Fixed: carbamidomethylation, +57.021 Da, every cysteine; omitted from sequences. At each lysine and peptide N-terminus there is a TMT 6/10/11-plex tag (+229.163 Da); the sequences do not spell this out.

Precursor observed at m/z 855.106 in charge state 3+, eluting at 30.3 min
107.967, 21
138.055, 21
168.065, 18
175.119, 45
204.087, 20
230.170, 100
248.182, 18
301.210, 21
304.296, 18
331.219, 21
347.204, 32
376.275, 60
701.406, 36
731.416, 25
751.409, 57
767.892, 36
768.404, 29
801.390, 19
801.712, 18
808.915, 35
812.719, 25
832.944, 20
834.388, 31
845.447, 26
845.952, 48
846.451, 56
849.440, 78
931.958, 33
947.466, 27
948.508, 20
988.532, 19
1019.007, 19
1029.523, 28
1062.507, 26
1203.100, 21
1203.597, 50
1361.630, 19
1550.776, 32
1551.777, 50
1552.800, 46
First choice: SLGVDMDDKDNAHYAVQAR, probability 90%
Calculated mass: 2562.2902 Da; Explained intensity: 38%; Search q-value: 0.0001; Measured neutral mass: 2562.296 Da
Annotation:
  230.17 whole tag
  849.44 precursor-NH3³⁺
  751.41 y11²⁺
  175.12 y1
  701.41 b5
  767.89 b10²⁺
  808.92 y12²⁺
  931.96 y14²⁺
  1029.52 y9
  947.47 b7
  1062.51 b8

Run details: Material from Rattus norvegicus was analysed. The sample: material: adenohypophysis; multiplexed conditions: negative control and GnRH (gonadorelin) treated. The sample was digested using trypsin. Run on Q Exactive HF, fragmented with HCD.